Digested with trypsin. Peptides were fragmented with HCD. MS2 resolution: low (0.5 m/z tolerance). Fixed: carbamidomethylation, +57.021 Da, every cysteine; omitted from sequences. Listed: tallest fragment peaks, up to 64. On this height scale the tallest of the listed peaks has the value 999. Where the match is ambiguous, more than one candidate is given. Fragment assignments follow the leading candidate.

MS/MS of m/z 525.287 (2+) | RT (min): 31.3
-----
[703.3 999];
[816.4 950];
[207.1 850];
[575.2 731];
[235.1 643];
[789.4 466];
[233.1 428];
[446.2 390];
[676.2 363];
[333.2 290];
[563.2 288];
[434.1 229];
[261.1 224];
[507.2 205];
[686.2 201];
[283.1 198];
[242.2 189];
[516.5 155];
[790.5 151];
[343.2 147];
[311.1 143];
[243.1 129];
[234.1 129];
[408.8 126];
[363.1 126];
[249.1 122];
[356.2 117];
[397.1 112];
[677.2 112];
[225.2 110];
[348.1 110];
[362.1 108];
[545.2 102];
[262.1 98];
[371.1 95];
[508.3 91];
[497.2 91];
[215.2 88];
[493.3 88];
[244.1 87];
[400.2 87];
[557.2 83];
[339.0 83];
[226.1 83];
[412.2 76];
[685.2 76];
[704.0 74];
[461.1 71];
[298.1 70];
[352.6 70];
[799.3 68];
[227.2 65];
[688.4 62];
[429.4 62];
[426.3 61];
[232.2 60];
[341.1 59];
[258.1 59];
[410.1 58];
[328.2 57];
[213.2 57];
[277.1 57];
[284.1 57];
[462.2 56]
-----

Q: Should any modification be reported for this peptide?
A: Yes, the peptide has oxidation on M1.

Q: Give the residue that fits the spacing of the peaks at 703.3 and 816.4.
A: The step is 113.1; leucine or isoleucine (L/I) has residue mass 113.1 and matches it.

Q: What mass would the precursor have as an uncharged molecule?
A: Subtract 1.00728 from the m/z and multiply the result by 2: 1048.559 Da.

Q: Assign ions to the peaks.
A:
- 234.1: y2
- 461.1: y4
- 575.2: y5
- 688.4: y6
- 789.4: y7
- 261.1: b2
- 362.1: b3
- 703.3: b6
- 816.4: b7
- 557.2: y5-H2O
- 685.2: b6-H2O
- 686.2: b6-NH3
- 799.3: b7-NH3
- 233.1: a2
- 516.5: precursor-H2O++
- 790.5: y7 isotope

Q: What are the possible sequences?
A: M(ox)LTLNNISK [99%]

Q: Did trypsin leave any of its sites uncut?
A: No, none.

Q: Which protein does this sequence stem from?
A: Uncharacterized ABC transporter ATP-binding protein YvrO (yvrO, O34979), residues 1 to 9.

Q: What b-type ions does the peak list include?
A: b2, b3, b6 and b7.

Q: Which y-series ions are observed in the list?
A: y2, y4, y5, y6 and y7.